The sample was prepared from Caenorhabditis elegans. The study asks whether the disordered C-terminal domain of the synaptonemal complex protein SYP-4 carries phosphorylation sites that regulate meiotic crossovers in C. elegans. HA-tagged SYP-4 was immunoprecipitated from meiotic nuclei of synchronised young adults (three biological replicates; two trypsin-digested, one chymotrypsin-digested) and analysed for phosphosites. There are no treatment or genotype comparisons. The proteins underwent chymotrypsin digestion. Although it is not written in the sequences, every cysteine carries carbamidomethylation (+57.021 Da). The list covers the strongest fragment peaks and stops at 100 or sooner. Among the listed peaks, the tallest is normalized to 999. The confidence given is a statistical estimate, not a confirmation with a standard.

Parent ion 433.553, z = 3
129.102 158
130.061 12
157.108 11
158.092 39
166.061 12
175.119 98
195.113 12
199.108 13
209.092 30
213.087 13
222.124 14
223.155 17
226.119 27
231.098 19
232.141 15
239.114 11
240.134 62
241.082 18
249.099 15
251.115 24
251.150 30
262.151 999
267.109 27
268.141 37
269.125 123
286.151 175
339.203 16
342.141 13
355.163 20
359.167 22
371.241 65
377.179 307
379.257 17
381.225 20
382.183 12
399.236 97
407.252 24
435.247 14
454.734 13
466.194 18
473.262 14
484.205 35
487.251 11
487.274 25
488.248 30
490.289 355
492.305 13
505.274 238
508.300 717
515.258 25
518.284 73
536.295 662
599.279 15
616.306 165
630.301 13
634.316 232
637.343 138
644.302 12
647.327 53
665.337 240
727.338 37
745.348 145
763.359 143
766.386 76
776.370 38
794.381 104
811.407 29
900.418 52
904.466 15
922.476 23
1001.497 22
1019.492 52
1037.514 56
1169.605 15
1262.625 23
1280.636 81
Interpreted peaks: y2 = 262.15, a4 = 508.30, b4 = 536.30, y3 = 377.18, b5 = 665.34, y4 = 505.27, y5 = 634.32, b2 = 286.15, y5-H2O = 616.31, y6-H2O = 745.35, y6 = 763.36, a5 = 637.34, b2-NH3 = 269.13, b6 = 794.38, y1 = 175.12, b3 = 399.24, a6 = 766.39, b4-H2O = 518.28, a3 = 371.24, b5-H2O = 647.33, y7 = 900.42, b8-H2O = 1019.49, y1-NH3 = 158.09, b6-H2O = 776.37, b2-H2O = 268.14, y4-NH3 = 488.25, int. LH = 251.15, int. HE = 267.11, int. RLH = 407.25, b7 = 922.48, y3-H2O = 359.17, b3-H2O = 381.23, int. LH-CO = 223.16, int. HE-H2O = 249.10, y9 = 1169.61, b7-H2O = 904.47, y6²⁺ = 382.18, int. HE-CO = 239.11, y1-H2O = 157.11
Interpretation: ERLHEEKDSR
How sure: high
Protein: Phosphoethanolamine N-methyltransferase 2 (pmt-2, Q22993) | Position in protein: 265-274 | Species: Caenorhabditis elegans | Precursor neutral mass: 1297.637 Da | Cleavage: one end was not made by the enzyme | Order not shown by the fragments: none